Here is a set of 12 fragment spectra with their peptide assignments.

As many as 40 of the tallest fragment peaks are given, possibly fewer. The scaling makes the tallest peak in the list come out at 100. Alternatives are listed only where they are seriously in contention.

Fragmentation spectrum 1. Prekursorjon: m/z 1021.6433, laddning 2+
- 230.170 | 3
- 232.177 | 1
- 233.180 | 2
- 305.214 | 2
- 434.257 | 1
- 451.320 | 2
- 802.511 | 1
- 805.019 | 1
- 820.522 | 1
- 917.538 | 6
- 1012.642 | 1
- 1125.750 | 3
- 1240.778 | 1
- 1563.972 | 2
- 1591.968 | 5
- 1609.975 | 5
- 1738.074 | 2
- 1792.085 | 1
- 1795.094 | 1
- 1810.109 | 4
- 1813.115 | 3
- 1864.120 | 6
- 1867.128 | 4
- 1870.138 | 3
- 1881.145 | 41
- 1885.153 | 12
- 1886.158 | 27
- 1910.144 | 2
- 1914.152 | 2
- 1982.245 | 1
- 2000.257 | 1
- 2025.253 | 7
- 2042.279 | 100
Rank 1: (tmtpro)-EIVRDIK(tmtpro)EK(tmtpro) (90%)
Precursor neutral mass: 2041.272 Da
Order not shown by the fragments: I2-R4, I6-E8
Fragment matches: 2042.279 (p) | 917.538 (b_5) | 1591.968 (b_8) | 1125.750 (y_4) | 451.320 (y_1) | 305.214 (intact tag) | 1563.972 (a_8) | 805.019 (y_8^2) | 1012.642 (p-18^2) | 802.511 (b_4) | 1240.778 (y_5) | 434.257 (b_1)

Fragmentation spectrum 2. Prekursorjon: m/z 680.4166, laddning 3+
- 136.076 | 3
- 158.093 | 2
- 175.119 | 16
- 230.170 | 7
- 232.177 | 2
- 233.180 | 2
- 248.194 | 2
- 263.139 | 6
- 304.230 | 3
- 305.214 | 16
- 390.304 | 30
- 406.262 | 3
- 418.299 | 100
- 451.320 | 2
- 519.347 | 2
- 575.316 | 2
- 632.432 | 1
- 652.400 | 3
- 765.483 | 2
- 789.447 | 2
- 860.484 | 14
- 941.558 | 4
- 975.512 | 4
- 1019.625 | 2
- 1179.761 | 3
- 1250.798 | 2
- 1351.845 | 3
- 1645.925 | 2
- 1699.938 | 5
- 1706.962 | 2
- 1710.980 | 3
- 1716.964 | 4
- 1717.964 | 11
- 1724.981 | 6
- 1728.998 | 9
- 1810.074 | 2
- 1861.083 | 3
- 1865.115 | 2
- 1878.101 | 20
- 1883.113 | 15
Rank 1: (tmtpro)-TILK(tmtpro)DATLTALDR (99%)
Precursor neutral mass: 2038.228 Da
Order not shown by the fragments: T9-D12
Fragment matches: 305.214 (intact tag) | 175.119 (y_1) | 860.484 (y_8) | 975.512 (y_9) | 1351.845 (b_7) | 406.262 (b_1) | 1179.761 (b_5) | 519.347 (b_2) | 1865.115 (b_12) | 575.316 (y_5) | 789.447 (y_7) | 1250.798 (b_6) | 158.093 (y_1-17) | 632.432 (b_3)

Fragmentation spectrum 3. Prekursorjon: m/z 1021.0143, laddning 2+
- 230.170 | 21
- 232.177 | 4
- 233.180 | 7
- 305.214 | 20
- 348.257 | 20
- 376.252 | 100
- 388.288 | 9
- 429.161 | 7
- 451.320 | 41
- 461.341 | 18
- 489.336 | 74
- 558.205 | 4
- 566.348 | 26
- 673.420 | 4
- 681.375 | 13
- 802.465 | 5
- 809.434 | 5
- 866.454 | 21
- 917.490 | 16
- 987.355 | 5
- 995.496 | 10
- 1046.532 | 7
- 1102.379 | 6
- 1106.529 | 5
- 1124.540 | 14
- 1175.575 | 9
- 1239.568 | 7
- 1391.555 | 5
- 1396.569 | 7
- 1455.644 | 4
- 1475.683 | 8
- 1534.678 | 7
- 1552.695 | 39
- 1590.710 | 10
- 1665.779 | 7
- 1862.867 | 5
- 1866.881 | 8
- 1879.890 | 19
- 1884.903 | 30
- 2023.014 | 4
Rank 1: (tmtpro)-ALPSEDEEGQDDK(tmtpro) (99%)
Precursor neutral mass: 2040.014 Da
Order not shown by the fragments: none
Fragment matches: 376.252 (b_1) | 489.336 (b_2) | 451.320 (y_1) | 1552.695 (y_11) | 566.348 (y_2) | 866.454 (y_5) | 305.214 (intact tag) | 348.257 (a_1) | 461.341 (a_2) | 917.490 (b_6) | 1124.540 (y_7) | 681.375 (y_3) | 1590.710 (b_12) | 995.496 (y_6) | 1175.575 (b_8) | 1475.683 (b_11) | 1665.779 (y_12) | 1239.568 (y_8) | 429.161 (internal PSED) | 1534.678 (y_11-18) | 1046.532 (b_7) | 1106.529 (y_7-18) | 802.465 (b_5) | 809.434 (y_4) | 558.205 (internal PSEDE) | 1455.644 (y_10) | 673.420 (b_4)

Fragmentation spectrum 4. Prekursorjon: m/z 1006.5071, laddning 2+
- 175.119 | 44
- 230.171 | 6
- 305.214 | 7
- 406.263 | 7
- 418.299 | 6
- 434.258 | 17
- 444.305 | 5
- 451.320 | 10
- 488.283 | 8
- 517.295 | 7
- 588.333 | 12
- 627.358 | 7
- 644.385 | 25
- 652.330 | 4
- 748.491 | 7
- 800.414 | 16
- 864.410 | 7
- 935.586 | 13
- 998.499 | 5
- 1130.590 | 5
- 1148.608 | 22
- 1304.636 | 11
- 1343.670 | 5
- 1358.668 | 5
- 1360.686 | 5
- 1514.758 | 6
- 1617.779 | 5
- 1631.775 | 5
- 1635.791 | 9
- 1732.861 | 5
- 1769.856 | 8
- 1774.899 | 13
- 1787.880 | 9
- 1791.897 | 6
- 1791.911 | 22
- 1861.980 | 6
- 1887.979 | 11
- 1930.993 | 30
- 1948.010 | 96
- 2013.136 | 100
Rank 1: (tmtpro)-EM(ox)APDFELDAELRR (90%)
Precursor neutral mass: 2011.000 Da
Order not shown by the fragments: M2-A3, P4-D5, F6-D9, A10-E11, L12-R13
Fragment matches: 175.119 (y_1) | 644.385 (y_5) | 1148.608 (y_9) | 434.258 (b_1) | 800.414 (b_5-64) | 588.333 (b_3-64) | 1304.636 (b_9-64) | 627.358 (y_5-17) | 305.214 (intact tag) | 517.295 (b_2-64) | 864.410 (b_5) | 406.263 (a_1) | 1514.758 (y_13-64) | 444.305 (y_3) | 1360.686 (y_11) | 1130.590 (y_9-18) | 1343.670 (y_11-17) | 652.330 (b_3)

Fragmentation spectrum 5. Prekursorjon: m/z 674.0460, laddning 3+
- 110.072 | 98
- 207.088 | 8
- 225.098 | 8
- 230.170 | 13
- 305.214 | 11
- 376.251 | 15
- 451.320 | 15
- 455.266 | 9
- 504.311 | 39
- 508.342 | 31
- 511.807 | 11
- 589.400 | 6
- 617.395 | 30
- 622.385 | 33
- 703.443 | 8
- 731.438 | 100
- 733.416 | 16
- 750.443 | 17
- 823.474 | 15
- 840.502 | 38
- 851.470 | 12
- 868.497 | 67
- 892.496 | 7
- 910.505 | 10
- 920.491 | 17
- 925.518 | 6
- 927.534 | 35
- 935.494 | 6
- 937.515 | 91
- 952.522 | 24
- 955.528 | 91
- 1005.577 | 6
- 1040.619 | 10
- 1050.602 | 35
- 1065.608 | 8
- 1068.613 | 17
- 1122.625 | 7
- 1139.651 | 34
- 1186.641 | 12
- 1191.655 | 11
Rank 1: (tmtpro)-AQINHSIAMQNGK(tmtpro) (99%)
Precursor neutral mass: 2019.116 Da
Order not shown by the fragments: none
Fragment matches: 731.438 (b_4) | 110.072 (imm H) | 955.528 (b_6) | 937.515 (b_6-18) | 868.497 (b_5) | 504.311 (b_2) | 840.502 (a_5) | 1050.602 (b_7-18) | 927.534 (a_6) | 1139.651 (b_8) | 622.385 (y_3) | 508.342 (y_2) | 617.395 (b_3) | 952.522 (y_6) | 750.443 (y_4) | 1068.613 (b_7) | 733.416 (y_4-17) | 376.251 (b_1) | 451.320 (y_1) | 851.470 (b_5-17) | 305.214 (intact tag) | 1040.619 (a_7) | 225.098 (internal HS) | 207.088 (internal HS-18) | 703.443 (a_4) | 1065.608 (y_7) | 1122.625 (b_8-17) | 589.400 (a_3) | 935.494 (y_6-17)

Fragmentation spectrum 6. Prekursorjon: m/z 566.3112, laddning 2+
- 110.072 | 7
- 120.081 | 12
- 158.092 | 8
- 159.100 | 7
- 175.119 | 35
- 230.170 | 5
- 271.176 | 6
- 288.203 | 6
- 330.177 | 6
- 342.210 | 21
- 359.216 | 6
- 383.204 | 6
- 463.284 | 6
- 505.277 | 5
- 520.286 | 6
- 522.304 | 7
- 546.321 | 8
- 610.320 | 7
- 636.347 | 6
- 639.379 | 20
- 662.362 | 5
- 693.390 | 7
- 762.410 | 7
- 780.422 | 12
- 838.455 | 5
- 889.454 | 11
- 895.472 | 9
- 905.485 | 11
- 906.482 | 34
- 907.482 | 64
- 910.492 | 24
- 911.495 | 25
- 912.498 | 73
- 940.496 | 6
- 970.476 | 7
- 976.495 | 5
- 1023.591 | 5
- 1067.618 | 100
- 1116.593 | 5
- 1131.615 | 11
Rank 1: (tmtpro)-TGM(ox)FSIR (90%)
Precursor neutral mass: 1130.608 Da
Order not shown by the fragments: T1-G2, F4-S5
Fragment matches: 175.119 (y_1) | 120.081 (imm F) | 780.422 (b_5-64) | 1131.615 (p) | 546.321 (b_3-64) | 158.092 (y_1-17) | 522.304 (y_4) | 610.320 (b_3) | 693.390 (b_4-64) | 288.203 (y_2) | 271.176 (y_2-17) | 463.284 (b_2) | 662.362 (y_6-64) | 505.277 (y_4-17)

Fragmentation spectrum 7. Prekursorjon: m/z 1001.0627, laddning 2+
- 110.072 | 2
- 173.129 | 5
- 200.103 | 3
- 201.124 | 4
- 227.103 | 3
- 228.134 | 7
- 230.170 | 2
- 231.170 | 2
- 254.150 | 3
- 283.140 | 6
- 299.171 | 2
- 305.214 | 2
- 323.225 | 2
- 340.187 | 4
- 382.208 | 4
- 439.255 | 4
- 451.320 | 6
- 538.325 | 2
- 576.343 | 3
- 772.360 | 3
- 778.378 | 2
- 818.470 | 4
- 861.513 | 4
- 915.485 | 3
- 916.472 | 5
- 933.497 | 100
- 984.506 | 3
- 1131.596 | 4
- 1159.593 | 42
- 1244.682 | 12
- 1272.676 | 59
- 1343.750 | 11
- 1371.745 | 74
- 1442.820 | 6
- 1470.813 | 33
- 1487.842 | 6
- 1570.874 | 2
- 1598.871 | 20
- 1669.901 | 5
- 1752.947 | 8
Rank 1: (tmtpro)-RDIEDPEIVVQATVL (99%)
Precursor neutral mass: 2000.111 Da
Order not shown by the fragments: R1-D2, I3-E4, P6-E7, V14-L15
Fragment matches: 933.497 (b_5) | 1371.745 (b_9) | 1272.676 (b_8) | 1159.593 (b_7) | 1470.813 (b_10) | 1598.871 (b_11) | 1244.682 (a_8) | 1343.750 (a_9) | 1752.947 (b_13-18) | 228.134 (internal VQ) | 1442.820 (a_10) | 1669.901 (b_12) | 173.129 (internal TV-28) | 916.472 (b_5-17) | 1131.596 (a_7) | 439.255 (internal PEIV) | 818.470 (b_4) | 340.187 (internal PEI) | 201.124 (internal TV) | 576.343 (b_2) | 227.103 (internal PE) | 200.103 (internal QA) | 915.485 (b_5-18) | 299.171 (internal VQA) | 305.214 (intact tag) | 1570.874 (a_11) | 231.170 (y_2) | 538.325 (internal PEIVV)

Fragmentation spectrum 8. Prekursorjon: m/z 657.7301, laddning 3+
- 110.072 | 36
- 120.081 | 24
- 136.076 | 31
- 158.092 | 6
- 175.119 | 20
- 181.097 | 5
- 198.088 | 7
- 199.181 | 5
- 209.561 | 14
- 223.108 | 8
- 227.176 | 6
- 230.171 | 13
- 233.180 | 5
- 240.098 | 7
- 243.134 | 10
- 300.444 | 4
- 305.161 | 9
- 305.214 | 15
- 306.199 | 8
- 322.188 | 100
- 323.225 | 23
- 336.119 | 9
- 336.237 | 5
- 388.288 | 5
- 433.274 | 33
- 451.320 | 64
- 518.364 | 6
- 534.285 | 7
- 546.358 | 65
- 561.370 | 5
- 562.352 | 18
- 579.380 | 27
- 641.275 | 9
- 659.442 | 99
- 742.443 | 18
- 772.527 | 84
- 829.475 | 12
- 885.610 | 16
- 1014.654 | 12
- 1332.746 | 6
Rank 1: (tmtpro)-QIILLEQSYQK(tmtpro) (99%)
Precursor neutral mass: 1970.168 Da
Order not shown by the fragments: none
Fragment matches: 659.442 (b_3) | 772.527 (b_4) | 546.358 (b_2) | 451.320 (y_1) | 433.274 (b_1) | 136.076 (imm Y) | 579.380 (y_2) | 562.352 (y_2-17) | 742.443 (y_3) | 885.610 (b_5) | 305.214 (intact tag) | 829.475 (y_4) | 1014.654 (b_6) | 243.134 (internal LE) | 227.176 (internal II) | 518.364 (a_2) | 561.370 (y_2-18) | 199.181 (internal II-28)

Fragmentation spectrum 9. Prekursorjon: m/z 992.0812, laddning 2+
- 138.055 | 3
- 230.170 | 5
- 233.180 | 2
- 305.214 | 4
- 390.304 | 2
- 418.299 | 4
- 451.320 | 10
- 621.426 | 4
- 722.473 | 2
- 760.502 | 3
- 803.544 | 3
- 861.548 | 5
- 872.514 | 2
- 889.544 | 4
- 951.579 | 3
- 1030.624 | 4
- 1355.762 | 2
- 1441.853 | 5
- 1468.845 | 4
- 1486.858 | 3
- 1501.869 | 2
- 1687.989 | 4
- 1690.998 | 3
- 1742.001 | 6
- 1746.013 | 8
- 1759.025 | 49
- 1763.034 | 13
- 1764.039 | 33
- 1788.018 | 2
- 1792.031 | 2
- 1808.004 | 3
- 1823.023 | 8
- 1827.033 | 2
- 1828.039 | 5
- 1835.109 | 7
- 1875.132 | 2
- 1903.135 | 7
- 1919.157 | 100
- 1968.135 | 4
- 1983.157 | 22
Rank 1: (tmtpro)-ISVREPM(ox)QTGIK(tmtpro) (90%)
Precursor neutral mass: 1982.148 Da
Order not shown by the fragments: S2-R4, P6-Q8, G10-I11
Fragment matches: 1983.157 (p) | 451.320 (y_1) | 861.548 (a_5) | 889.544 (b_5) | 621.426 (y_3) | 1030.624 (y_7-64) | 418.299 (b_1) | 305.214 (intact tag) | 1468.845 (b_11-64) | 760.502 (b_4) | 872.514 (b_5-17) | 1355.762 (b_10-64) | 1501.869 (y_11-64) | 390.304 (a_1) | 722.473 (y_4)

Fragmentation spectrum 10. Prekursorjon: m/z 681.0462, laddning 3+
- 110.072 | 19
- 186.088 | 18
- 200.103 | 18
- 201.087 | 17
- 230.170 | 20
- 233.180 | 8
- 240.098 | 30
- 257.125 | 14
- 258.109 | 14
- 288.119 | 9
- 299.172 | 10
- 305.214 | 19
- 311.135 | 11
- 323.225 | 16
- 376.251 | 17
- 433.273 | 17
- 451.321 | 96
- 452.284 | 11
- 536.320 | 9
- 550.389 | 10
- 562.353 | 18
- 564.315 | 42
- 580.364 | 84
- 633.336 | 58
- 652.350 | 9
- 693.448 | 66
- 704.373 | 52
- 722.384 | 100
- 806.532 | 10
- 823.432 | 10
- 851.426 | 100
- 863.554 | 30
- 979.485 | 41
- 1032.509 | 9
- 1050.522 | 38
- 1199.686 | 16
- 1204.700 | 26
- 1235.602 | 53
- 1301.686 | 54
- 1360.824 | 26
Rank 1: (tmtpro)-AGMSAEQAQGLLEK(tmtpro) (99%)
Precursor neutral mass: 2040.117 Da
Order not shown by the fragments: S4-A5
Fragment matches: 722.384 (b_5) | 851.426 (b_6) | 451.321 (y_1) | 580.364 (y_2) | 693.448 (y_3) | 633.336 (b_4-18) | 1235.602 (b_10) | 704.373 (b_5-18) | 564.315 (b_3) | 979.485 (b_7) | 1050.522 (b_8) | 863.554 (y_5) | 240.098 (internal EQ-18) | 305.214 (intact tag) | 200.103 (internal QA) | 186.088 (internal QG) | 562.353 (y_2-18) | 201.087 (internal AE) | 433.273 (b_2) | 376.251 (b_1) | 258.109 (internal EQ) | 257.125 (internal AQG) | 806.532 (y_4) | 299.172 (internal QGL) | 823.432 (a_6) | 288.119 (internal SAE) | 536.320 (a_3) | 1032.509 (b_8-18)

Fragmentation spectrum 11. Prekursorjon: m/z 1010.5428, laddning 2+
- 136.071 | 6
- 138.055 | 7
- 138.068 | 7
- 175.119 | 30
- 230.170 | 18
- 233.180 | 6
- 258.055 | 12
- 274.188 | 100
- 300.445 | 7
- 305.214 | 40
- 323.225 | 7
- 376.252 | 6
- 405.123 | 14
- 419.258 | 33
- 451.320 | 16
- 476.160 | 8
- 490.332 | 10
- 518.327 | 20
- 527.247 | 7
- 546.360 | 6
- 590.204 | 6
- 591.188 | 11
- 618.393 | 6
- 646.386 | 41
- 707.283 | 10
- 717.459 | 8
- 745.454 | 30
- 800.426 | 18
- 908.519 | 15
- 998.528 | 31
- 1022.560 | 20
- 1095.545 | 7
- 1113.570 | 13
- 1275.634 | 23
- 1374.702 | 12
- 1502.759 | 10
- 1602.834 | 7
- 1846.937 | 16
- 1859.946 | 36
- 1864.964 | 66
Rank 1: (tmtpro)-NVQVYNPTPNSLDVR (99%)
Precursor neutral mass: 2019.071 Da
Order not shown by the fragments: P7-T8, P9-D13
Fragment matches: 274.188 (y_2) | 646.386 (b_3) | 305.214 (intact tag) | 419.258 (b_1) | 998.528 (y_9) | 745.454 (b_4) | 175.119 (y_1) | 1275.634 (y_11) | 518.327 (b_2) | 1022.560 (b_6) | 800.426 (y_7) | 908.519 (b_5) | 1374.702 (y_12) | 490.332 (a_2) | 1502.759 (y_13) | 717.459 (a_4) | 1095.545 (y_10-17) | 527.247 (internal PNSLD) | 618.393 (a_3)

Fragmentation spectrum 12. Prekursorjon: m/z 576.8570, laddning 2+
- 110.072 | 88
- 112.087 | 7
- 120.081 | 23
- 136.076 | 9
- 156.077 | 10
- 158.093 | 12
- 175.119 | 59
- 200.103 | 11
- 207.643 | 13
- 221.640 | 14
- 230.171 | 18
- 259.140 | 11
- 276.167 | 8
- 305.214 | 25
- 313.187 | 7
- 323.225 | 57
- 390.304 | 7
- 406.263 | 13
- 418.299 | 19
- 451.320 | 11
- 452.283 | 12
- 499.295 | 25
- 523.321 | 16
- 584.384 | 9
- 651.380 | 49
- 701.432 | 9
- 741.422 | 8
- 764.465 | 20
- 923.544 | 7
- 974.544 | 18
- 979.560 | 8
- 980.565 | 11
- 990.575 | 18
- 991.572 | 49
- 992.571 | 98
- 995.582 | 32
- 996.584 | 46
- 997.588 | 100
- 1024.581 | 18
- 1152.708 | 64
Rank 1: (tmtpro)-FAQILTR (99%)
Precursor neutral mass: 1151.699 Da
Order not shown by the fragments: none
Fragment matches: 1152.708 (p) | 175.119 (y_1) | 651.380 (b_3) | 305.214 (intact tag) | 120.081 (imm F) | 764.465 (b_4) | 523.321 (b_2) | 452.283 (b_1) | 158.093 (y_1-17) | 259.140 (y_2-17) | 701.432 (y_6) | 276.167 (y_2) | 313.187 (internal AQI) | 112.087 (imm R-17)

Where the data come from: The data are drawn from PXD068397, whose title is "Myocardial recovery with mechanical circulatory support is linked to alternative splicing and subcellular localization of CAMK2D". Taxonomy: Homo sapiens. For digestion, trypsin was used. What were the spectra measured on? Q Exactive HF-X. Note that fragments of known charge are reported as if singly charged.